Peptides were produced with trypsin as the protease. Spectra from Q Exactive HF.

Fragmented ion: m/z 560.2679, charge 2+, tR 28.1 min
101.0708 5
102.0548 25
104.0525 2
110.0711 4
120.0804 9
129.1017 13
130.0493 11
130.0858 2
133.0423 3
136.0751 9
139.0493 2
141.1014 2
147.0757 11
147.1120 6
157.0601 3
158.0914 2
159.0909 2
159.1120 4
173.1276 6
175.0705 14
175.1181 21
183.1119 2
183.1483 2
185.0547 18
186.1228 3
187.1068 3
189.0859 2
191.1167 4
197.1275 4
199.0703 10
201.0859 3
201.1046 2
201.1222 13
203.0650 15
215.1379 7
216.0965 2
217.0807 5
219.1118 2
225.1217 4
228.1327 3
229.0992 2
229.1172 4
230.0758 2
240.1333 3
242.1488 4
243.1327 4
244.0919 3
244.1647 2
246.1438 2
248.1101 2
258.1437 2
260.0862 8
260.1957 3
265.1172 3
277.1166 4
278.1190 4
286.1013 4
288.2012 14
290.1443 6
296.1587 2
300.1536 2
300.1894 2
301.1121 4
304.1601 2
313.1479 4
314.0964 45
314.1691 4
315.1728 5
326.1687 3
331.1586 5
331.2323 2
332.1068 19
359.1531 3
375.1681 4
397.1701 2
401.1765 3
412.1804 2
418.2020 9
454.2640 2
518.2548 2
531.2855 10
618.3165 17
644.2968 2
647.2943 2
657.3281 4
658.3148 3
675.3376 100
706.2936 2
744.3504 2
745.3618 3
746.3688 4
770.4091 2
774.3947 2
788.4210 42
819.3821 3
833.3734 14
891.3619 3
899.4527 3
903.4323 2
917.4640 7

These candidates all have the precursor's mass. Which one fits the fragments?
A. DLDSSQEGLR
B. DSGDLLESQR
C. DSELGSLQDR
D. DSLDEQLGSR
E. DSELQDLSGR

Option C. b and y ions that find a matching peak: 3 for A, 4 for B, 10 for C, 3 for D and 6 for E.

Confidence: almost certain
Peak annotations: 675.3376 (y6) | 314.0964 (b3-H2O) | 788.4210 (y7) | 102.0548 (E immonium) | 175.1181 (y1) | 332.1068 (b3) | 185.0547 (b2-H2O) | 618.3165 (y5) | 203.0650 (b2) | 175.0705 (a2) | 201.1222 (internal-SL) | 531.2855 (y4) | 199.0703 (internal-SE-H2O) | 418.2020 (y3) | 917.4640 (y8) | 215.1379 (internal-EL-CO) | 173.1276 (internal-SL-CO) | 290.1443 (y2) | 101.0708 (Q immonium) | 217.0807 (internal-SE) | 657.3281 (y6-H2O) | 243.1327 (internal-EL) | 225.1217 (internal-EL-H2O) | 242.1488 (internal-LQ) | 658.3148 (y6-NH3) | 899.4527 (y8-H2O) | 240.1333 (internal-LGS-H2O) | 401.1765 (y3-NH3) | 244.0919 (internal-QD) | 258.1437 (internal-LGS) | 183.1119 (internal-SL-H2O) | 158.0914 (y1-NH3) | 189.0859 (internal-SE-CO) | 300.1536 (internal-ELG) | 770.4091 (y7-H2O) | 216.0965 (internal-QD-CO)